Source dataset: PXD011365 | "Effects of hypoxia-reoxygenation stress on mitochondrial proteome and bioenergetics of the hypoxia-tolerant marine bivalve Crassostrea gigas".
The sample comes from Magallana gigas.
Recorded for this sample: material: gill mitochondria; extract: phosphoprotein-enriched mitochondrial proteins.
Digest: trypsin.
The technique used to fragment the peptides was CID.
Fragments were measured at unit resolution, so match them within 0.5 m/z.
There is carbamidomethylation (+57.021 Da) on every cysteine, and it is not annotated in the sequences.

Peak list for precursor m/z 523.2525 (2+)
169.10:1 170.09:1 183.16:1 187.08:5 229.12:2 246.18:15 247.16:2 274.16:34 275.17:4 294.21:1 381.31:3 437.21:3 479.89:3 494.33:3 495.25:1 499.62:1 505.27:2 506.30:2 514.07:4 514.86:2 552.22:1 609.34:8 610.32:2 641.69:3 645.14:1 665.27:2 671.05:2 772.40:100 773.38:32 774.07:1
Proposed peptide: SWYDLSFK, probability 99%
Error: -1.1 ppm | Backbone bonds with an ion: 6 of 7 | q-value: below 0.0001 | Protein: Protein-serine/threonine kinase (CGI_10016563, K1RCH3) | Taxon: Magallana gigas | Measured neutral mass: 1044.490 Da | Order taken from the database: F7-K8
Fragment annotation:
169.10 1 ?
170.09 1 ?
183.16 1 ?
187.08 5 ?
229.12 2 ?
246.18 15 a2
247.16 2 ?
274.16 34 b2
275.17 4 ?
294.21 1 y2
381.31 3 y3
437.21 3 b3
479.89 3 y7++
494.33 3 y4
495.25 1 ?
499.62 1 ?
505.27 2 ?
506.30 2 ?
514.07 4 ?
514.86 2 ?
552.22 1 b4
609.34 8 y5
610.32 2 y5 M+1
641.69 3 ?
645.14 1 ?
665.27 2 ?
671.05 2 ?
772.40 100 y6
773.38 32 y6 M+1
774.07 1 ?